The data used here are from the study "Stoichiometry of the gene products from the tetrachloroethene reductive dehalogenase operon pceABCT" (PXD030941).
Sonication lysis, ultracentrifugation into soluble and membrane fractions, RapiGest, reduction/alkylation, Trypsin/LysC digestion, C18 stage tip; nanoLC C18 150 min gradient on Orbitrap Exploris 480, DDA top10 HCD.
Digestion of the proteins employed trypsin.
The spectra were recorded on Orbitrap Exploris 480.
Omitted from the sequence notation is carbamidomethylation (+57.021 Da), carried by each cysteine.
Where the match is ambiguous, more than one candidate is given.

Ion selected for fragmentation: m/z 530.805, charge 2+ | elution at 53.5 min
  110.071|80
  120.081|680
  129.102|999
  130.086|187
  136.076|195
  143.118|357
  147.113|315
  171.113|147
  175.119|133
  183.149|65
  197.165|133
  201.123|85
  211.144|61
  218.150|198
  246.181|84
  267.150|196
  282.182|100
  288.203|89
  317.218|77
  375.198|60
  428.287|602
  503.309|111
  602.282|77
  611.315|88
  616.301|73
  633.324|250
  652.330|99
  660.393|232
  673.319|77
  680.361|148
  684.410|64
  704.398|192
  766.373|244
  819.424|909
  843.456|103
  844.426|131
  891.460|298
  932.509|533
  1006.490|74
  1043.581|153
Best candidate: KIDFEPLAK
Certainty: very high
PTMs: none | Monoisotopic mass: 1059.5964 Da | Explained intensity: 62% | Cleavages seen: 6 of 8 | Measured neutral mass: 1059.595 Da
Peaks accounted for:
immonium F 120.081
y(1)-H2O 129.102
y(1)-NH3 130.086
y(1) 147.113
PL-CO internal 183.149
y(2)-NH3 201.123
PL internal 211.144
y(2) 218.150
PLA internal 282.182
y(4) 428.287
b(5)-NH3 616.301
b(5) 633.324
y(6) 704.398
y(7) 819.424
b(7) 843.456
y(8) 932.509